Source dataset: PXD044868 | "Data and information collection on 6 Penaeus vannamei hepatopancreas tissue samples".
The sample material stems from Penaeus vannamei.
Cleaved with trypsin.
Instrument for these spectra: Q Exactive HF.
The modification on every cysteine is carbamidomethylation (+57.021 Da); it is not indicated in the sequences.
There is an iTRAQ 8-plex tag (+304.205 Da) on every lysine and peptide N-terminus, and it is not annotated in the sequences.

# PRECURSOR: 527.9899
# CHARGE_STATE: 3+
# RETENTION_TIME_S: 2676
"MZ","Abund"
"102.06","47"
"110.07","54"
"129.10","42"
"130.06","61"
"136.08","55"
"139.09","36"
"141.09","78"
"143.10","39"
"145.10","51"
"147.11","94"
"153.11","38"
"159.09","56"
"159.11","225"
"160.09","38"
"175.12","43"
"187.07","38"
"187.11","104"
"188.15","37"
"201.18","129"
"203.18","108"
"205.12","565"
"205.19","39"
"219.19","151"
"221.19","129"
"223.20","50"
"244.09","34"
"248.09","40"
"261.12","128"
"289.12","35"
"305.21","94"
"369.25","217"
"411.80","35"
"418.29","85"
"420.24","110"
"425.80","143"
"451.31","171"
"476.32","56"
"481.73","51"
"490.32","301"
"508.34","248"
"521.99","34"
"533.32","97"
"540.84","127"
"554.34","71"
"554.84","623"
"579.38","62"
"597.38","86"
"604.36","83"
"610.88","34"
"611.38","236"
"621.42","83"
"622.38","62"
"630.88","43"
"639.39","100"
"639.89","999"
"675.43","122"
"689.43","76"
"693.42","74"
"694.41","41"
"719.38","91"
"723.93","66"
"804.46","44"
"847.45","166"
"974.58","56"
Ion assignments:
- 205.12: y2
- 369.25: b1(2+)
- 425.80: b2(2+)
- 490.32: b3(2+)
- 554.84: b4(2+)
- 611.38: b5(2+)
- 639.89: b6(2+)
- 689.43: b7(2+)
- 187.11: y2-H2O
- 630.88: b6-H2O(2+)
- 723.93: b8-H2O(2+)
- 521.99: parent-H2O(3+)
- 102.06: Imm-E
- 305.21: tag ion
Best candidate: KLEELGVSV (prob. 99%)
Modified residues: only the fixed ones | Theoretical neutral mass: 1580.9599 Da | Bonds covered: 7 of 8 | From protein: glutamate carboxypeptidase II (C7M84_003149, A0A423TNU3) | Taxon: Penaeus vannamei | Order not shown by the fragments: S8-V9